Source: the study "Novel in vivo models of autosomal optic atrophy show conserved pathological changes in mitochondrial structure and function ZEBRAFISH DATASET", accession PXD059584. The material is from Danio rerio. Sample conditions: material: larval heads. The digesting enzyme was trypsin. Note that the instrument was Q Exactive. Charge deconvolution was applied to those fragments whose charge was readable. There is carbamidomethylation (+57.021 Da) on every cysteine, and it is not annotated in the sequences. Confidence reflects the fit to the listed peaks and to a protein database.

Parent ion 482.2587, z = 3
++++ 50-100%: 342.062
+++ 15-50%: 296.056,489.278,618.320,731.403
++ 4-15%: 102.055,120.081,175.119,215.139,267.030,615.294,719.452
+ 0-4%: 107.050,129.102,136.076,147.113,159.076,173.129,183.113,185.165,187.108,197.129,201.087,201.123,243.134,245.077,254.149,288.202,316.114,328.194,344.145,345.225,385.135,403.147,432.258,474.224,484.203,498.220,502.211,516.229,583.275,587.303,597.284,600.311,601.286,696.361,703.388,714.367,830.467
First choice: LSAEDVVLEGSGLR 99%
Formula: C61H105N17O23; Calculated mass: 1443.7569 Da; Precursor error: -1.8 ppm; Matched intensity: 37%; Cleavages seen: 11 of 13; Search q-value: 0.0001; Measured neutral mass: 1443.754 Da
Peaks accounted for: E immonium (102.055); a2+ (173.129); y1+ (175.119); b2-H2O+ (183.113); b2+ (201.123); b3-H2O+ (254.149); y2+ (288.202); AED internal (316.114); y3-NH3+ (328.194); EDV internal (344.145); y3+ (345.225); SAED internal (403.147); y4+ (432.258); y5+ (489.278); b5-H2O+ (498.220); b5+ (516.229); y11++ (587.303); b6-H2O+ (597.284); y6-H2O+ (600.311); y6-NH3+ (601.286); b6+ (615.294); y6+ (618.320); b7-H2O+ (696.361); b7+ (714.367); y7+ (731.403); y8+ (830.467)